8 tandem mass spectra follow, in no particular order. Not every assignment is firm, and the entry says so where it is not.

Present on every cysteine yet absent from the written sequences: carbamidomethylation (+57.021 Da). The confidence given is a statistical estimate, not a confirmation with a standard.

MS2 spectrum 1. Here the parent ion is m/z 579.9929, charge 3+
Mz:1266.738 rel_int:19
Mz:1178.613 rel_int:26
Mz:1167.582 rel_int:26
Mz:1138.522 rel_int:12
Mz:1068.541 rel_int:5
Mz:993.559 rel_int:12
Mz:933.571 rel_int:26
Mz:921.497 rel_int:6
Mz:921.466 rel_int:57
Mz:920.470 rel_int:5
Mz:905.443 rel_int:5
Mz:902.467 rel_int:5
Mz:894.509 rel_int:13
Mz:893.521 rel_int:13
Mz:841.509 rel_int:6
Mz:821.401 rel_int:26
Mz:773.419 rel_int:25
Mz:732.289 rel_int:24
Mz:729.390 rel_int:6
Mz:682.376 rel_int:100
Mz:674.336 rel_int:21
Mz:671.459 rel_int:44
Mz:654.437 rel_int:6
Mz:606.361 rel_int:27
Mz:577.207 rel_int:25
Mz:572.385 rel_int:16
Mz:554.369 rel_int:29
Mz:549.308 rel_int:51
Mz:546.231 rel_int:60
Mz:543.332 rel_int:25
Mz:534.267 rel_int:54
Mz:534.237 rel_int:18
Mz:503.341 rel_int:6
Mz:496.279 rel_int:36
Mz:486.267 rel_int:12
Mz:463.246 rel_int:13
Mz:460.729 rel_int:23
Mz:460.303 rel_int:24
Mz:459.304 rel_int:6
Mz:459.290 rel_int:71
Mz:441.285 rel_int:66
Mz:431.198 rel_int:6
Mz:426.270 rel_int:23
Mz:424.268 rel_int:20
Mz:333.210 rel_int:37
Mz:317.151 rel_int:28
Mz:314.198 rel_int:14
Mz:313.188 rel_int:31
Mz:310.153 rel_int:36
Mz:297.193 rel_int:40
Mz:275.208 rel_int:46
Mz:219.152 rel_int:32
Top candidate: FVKPAFDDFVLPSKK - 0.99
PTMs: none
Intensity explained: 45%
Backbone bonds with an ion: 7 of 14
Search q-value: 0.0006
Measured neutral mass: 1736.957 Da
Peak assignments: 219.15 [a2+], 275.21 [y2+], 297.19 [int. KPA], 313.19 [int. PSK], 431.20 [int. PAFD], 441.29 [y4-H2O+], 459.29 [y4+], 460.73 [b8++], 534.27 [b9++], 543.33 [b5+], 554.37 [y5-H2O+], 572.39 [y5+], 671.46 [y6+], 682.38 [y12++], 920.47 [b8+], 1178.61 [y10-NH3+]

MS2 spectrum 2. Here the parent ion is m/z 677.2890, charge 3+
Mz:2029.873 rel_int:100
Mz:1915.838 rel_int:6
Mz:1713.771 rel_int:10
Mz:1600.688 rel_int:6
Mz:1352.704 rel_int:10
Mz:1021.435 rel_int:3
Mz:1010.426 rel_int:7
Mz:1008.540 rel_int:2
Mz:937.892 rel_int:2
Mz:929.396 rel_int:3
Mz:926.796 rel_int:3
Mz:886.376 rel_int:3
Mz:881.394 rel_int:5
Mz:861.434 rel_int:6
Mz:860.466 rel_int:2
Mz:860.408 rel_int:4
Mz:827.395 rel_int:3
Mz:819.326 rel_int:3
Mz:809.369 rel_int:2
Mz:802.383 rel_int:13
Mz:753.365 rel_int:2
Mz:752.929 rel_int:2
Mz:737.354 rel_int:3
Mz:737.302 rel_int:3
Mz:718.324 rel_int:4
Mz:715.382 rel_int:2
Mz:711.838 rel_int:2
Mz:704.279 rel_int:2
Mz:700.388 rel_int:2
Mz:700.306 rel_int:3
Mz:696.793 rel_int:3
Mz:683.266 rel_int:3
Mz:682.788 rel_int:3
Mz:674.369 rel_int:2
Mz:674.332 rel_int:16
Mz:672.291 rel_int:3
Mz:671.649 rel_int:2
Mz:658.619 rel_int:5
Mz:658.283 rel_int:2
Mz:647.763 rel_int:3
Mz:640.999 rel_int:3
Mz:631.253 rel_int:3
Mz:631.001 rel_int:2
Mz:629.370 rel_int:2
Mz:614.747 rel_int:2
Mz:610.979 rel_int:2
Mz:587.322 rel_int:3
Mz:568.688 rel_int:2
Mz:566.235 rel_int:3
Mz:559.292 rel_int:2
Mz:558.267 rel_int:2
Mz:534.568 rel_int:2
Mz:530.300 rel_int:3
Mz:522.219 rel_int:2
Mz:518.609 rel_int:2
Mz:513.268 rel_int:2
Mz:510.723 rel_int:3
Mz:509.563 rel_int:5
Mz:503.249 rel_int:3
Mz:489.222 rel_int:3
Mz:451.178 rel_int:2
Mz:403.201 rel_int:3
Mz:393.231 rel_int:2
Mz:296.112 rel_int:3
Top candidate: GGSDLKCYECGESGHFAR - 0.99
PTMs: only the fixed ones
Intensity explained: 57%
Backbone bonds with an ion: 10 of 17
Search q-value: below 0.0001
Measured neutral mass: 2028.845 Da
Peak assignments: 393.23 [y3+], 510.72 [y9++], 513.27 [y4-NH3+], 566.24 [y10-H2O++], 647.76 [y11-H2O++], 658.28 [y17+++], 658.62 [y17+++ isotope], 674.33 [y6+], 700.31 [b7-H2O+], 718.32 [b7+], 819.33 [b15++], 860.41 [y8+], 881.39 [b8+], 1010.43 [b9+], 1600.69 [y13+], 1713.77 [y14+], 1915.84 [y16+], 2029.87 [p+]

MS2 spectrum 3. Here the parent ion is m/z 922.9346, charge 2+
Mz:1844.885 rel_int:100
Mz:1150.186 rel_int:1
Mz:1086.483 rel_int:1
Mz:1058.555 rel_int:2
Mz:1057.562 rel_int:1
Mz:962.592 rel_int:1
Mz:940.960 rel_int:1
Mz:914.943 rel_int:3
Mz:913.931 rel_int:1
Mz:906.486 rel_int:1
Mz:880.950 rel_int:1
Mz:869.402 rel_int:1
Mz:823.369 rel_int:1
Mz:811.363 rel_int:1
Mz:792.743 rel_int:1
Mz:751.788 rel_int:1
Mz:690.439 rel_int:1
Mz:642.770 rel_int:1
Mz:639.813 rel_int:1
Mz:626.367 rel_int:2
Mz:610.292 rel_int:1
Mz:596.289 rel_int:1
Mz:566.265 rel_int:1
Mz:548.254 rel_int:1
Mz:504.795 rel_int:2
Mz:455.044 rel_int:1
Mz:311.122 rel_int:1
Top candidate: TSKWEKTDSFSCNVR - 0.60
Measured neutral mass: 1843.855 Da
Peak assignments: 548.25 [y4+], 869.40 [y7+], 913.93 [p-H2O++]

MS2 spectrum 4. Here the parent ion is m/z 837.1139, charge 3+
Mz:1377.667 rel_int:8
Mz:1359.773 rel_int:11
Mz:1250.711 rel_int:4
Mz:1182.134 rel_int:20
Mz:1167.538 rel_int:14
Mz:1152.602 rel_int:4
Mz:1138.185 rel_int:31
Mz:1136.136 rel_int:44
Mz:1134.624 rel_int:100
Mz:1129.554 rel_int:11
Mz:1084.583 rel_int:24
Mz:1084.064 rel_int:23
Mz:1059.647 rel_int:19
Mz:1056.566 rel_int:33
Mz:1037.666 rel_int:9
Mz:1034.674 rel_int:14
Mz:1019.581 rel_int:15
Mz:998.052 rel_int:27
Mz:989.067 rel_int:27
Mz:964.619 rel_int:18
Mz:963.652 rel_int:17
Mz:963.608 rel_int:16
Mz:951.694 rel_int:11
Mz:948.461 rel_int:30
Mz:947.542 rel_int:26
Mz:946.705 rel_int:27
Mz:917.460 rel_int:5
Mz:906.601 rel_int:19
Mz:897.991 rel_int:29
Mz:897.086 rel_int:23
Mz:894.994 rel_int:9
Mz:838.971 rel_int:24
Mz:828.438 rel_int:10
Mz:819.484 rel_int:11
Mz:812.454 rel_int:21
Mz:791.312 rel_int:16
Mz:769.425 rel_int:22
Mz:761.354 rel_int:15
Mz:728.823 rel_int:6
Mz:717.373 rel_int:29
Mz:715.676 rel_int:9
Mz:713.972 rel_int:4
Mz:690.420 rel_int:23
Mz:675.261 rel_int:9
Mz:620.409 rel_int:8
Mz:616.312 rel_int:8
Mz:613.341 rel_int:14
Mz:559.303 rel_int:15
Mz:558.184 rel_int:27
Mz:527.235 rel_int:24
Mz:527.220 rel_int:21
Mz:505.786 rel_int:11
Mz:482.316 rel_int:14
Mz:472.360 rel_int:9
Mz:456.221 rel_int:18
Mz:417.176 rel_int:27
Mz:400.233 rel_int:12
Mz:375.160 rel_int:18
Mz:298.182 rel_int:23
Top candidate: AAVTGDTVGDPFKDTAGPSIHVLIK - 0.90
PTMs: none
Intensity explained: 14%
Backbone bonds with an ion: 7 of 24
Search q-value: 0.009
Measured neutral mass: 2508.320 Da
Peak assignments: 897.99 [y17++], 947.54 [y18++], 963.61 [y9+], 964.62 [y9+ isotope], 998.05 [y19++], 1084.06 [y21++], 1182.13 [b24++], 1250.71 [y12+]

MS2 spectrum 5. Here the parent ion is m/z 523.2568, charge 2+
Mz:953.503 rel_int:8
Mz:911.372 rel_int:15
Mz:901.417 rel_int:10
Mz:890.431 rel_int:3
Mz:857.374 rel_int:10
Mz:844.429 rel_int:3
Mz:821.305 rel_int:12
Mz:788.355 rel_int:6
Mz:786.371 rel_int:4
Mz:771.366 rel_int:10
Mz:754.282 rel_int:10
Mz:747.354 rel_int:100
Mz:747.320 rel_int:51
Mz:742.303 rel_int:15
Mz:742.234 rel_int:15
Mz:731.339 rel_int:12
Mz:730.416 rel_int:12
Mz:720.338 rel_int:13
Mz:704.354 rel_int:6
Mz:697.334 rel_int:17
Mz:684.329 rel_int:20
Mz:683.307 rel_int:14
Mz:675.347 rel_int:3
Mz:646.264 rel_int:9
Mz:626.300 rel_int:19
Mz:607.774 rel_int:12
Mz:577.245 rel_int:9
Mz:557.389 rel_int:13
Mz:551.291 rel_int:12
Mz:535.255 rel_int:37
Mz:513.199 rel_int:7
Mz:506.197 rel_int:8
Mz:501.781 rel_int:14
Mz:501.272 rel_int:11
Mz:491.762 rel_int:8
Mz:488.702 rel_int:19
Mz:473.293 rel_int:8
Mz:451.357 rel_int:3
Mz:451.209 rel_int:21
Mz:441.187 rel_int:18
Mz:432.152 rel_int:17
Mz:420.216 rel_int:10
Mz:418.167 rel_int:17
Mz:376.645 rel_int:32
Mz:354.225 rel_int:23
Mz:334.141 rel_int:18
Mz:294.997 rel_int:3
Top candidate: AARPDDGSTR - 0.90
PTMs: none
Intensity explained: 18%
Backbone bonds with an ion: 4 of 9
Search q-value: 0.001
Measured neutral mass: 1044.499 Da
Peak assignments: 420.22 [y4+], 535.26 [y5+], 626.30 [b6+], 683.31 [b7+], 747.32 [y7+]

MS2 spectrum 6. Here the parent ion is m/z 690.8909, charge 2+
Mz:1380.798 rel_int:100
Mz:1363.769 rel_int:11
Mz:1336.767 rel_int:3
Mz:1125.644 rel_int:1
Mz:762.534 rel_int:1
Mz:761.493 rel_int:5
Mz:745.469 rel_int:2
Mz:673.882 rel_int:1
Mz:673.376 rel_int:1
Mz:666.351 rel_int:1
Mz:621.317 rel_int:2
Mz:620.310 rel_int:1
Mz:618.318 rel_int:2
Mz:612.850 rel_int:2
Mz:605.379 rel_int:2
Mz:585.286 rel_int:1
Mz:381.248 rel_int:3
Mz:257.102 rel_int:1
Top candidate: KQFTDFALVRR - 0.60
Measured neutral mass: 1379.767 Da
Peak assignments: 381.25 [y6++], 620.31 [b5+], 761.49 [y6+]

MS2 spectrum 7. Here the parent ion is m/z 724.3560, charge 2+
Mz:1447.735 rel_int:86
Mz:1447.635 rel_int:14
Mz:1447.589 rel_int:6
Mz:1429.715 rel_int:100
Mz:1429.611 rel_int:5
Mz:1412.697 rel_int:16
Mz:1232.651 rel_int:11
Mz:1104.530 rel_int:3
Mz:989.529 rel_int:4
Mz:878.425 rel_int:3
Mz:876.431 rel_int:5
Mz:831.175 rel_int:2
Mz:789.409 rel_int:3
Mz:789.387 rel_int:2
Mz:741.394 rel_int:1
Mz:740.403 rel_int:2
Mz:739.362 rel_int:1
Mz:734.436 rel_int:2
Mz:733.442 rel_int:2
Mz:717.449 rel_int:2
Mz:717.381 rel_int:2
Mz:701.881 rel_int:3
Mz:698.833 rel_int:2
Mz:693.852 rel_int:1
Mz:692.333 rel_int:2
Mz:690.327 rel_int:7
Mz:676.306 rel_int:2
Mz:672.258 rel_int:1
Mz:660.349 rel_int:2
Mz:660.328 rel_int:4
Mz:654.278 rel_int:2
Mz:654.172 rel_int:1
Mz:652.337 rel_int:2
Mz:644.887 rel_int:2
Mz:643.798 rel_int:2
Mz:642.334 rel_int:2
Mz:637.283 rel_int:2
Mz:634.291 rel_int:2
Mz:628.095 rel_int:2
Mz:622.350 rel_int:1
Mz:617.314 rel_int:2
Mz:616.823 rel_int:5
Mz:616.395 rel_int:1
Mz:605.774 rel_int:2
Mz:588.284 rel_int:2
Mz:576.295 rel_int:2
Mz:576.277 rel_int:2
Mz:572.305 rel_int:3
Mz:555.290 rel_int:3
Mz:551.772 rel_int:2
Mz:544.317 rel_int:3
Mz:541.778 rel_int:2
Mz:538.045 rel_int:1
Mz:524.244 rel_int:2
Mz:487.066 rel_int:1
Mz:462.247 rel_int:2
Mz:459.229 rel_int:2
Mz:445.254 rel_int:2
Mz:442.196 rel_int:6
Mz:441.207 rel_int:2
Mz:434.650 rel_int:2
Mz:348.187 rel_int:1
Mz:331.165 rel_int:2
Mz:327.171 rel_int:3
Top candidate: QSKDLSVNNNNSK - 0.90
PTMs: none
Intensity explained: 13%
Backbone bonds with an ion: 9 of 12
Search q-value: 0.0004
Measured neutral mass: 1446.697 Da
Peak assignments: 327.17 [b3-NH3+], 331.17 [y3-NH3+], 348.19 [y3+], 441.21 [b4-H2O+], 442.20 [b4-NH3+], 459.23 [b4+], 572.31 [b5+], 576.28 [y5+], 616.82 [y11++], 660.33 [y12++], 690.33 [y6+], 740.40 [b7-H2O+], 789.39 [y7+], 876.43 [y8+], 1104.53 [y10+]

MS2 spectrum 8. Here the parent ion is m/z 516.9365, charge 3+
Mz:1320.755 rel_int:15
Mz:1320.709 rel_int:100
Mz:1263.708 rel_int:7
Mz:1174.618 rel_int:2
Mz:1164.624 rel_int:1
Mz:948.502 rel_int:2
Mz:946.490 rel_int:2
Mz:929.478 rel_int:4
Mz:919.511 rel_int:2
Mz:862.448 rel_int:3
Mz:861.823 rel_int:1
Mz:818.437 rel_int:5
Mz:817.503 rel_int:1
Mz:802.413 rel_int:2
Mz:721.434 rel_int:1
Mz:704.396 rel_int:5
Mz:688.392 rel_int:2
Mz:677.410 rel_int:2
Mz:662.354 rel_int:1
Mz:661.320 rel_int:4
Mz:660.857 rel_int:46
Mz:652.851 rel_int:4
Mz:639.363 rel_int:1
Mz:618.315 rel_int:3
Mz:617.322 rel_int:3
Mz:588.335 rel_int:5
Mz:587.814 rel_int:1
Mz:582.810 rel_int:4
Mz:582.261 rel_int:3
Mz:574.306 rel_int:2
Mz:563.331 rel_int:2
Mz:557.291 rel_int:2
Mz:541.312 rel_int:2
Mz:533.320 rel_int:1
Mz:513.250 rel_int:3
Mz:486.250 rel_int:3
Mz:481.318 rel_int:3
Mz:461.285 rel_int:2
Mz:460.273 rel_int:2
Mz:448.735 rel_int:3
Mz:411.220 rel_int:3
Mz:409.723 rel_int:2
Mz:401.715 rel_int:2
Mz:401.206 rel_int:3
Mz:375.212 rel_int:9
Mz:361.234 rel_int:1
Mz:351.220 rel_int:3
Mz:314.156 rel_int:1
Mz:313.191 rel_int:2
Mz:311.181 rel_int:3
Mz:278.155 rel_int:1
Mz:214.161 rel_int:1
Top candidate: DLGVRFPFNQPMK - 0.90
PTMs: none
Intensity explained: 61%
Backbone bonds with an ion: 7 of 12
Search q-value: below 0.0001
Measured neutral mass: 1547.788 Da
Peak assignments: 278.16 [y2+], 375.21 [y3+], 460.27 [int. GVRF], 486.25 [y4-NH3+], 541.31 [b5+], 582.81 [y9++], 587.81 [b10++], 617.32 [y5+], 660.86 [y11++], 688.39 [b6+], 1164.62 [y9+], 1174.62 [b10+], 1320.71 [y11+]

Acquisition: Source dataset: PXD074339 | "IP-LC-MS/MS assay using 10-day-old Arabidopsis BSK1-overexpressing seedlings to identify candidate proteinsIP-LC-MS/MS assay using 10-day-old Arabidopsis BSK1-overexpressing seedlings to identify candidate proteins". Species sampled: Arabidopsis thaliana. The study seeks proteins that interact with the kinase BSK1 in Arabidopsis. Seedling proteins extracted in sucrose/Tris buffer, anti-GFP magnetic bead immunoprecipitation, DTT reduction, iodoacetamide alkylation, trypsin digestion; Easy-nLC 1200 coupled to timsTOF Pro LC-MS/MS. Sample conditions: material: seedlings; time: 10 days; extract: anti-GFP immunoprecipitation. Cleaved with trypsin. Fragmentation was carried out by CID, with timsTOF Pro as the instrument.